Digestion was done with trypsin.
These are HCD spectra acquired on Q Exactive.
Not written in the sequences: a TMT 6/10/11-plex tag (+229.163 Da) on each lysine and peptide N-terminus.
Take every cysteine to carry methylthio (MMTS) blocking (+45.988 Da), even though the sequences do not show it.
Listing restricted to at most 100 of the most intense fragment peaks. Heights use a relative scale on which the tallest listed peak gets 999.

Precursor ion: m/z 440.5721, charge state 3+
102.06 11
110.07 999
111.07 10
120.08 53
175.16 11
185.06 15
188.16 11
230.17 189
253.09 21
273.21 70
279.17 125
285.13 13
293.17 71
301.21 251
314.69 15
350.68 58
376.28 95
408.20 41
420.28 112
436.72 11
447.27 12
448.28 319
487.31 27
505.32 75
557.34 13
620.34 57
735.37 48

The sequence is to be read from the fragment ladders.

The precursor ion at m/z 440.5721 carries charge 3+, so its neutral mass is 1318.694 Da.

Stepping through the y ions from the C-terminus, beginning from water plus a proton (19.018):
y1 376.28: +357.26 = K(+229.16)
y2 505.32: +129.04 = E
y3 620.34: +115.02 = D
y4 735.37: +115.03 = D
Difference between MH+ and the last y ion: 584.33 = a stretch that the mass alone does not identify

b series, reading in from the N-terminus, initial value a proton (1.007):
b1 301.21: +300.20 = A with the terminal +229.16
b2 448.28: +147.07 = F

Given the precursor mass, the b ion at 448.28 and the y ion at 735.37 break bonds that are 137.06 apart: H

The matching peptide is AFHDDEK; 1318.692 Da is its calculated mass.

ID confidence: 0.99
What each peak is: 376.28: y1; 505.32: y2; 620.34: y3; 735.37: y4; 436.72: y5^2; 301.21: b1; 448.28: b2; 293.17: b3^2; 350.68: b4^2; 408.20: b5^2; 487.31: y2-18; 273.21: a1; 420.28: a2; 557.34: a3; 253.09: internal-HD; 285.13: internal-FH; 102.06: imm. E; 110.07: imm. H; 120.08: imm. F; 230.17: intact tag